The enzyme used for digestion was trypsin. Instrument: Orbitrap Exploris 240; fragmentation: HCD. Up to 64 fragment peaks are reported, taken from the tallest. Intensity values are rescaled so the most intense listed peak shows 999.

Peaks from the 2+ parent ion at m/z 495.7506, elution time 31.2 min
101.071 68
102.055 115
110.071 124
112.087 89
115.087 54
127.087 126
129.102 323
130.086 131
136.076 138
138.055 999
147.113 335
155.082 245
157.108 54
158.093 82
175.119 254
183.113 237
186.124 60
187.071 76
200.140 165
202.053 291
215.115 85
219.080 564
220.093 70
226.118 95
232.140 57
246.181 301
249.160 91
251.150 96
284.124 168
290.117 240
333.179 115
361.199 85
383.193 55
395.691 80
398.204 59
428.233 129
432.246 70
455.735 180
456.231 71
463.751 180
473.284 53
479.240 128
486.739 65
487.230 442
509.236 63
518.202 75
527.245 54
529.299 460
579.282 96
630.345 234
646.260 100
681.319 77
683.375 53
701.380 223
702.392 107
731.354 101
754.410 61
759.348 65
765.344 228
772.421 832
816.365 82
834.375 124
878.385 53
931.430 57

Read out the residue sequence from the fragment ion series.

Converting the precursor at m/z 495.7506 (2+) to neutral mass gives 989.487 Da.

Starting from water plus a proton (19.018), the y series reads from the C-terminus:
y1 147.113: +128.095 = K
y2 246.181: +99.068 = V
y? 432.246: +186.065 = a gap consistent with W, or A + D, or E + G
y? 529.299: +97.053 = P
y? 630.345: +101.046 = T
y? 701.380: +71.035 = A
y? 772.421: +71.041 = A
Last y -> MH+ (whole peptide): 218.07 = a gap consistent with A + M(+15.99), or M + S

b ladder (N-terminus first), start = proton (1.007):
b2 219.080: +218.073 = a gap consistent with A + M(+15.99), or M + S
b3 290.117: +71.037 = A

That gives [218.073 Da]AATP[186.065 Da]VK; these steps do not settle the rest.

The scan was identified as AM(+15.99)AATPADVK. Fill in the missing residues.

218.073 Da is AM(+15.99), whose residues add up to 218.073.
186.065 Da is AD, whose residues add up to 186.064.
The whole peptide comes to 989.485 Da, against 989.487 measured.

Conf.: 99%
Annotation: 129.102: y_1-H2O, 130.086: y_1-NH3, 147.113: y_1, 155.082: b_2-CH4SO, 219.080: b_2, 226.118: b_3-CH4SO, 246.181: y_2, 284.124: int(PAD), 290.117: b_3, 383.193: int(PADV), 398.204: b_5-CH4SO, 432.246: y_4, 463.751: parent-CH4SO++, 529.299: y_5, 630.345: y_6, 681.319: b_8-CH4SO, 683.375: y_7-H2O, 701.380: y_7, 754.410: y_8-H2O, 772.421: y_8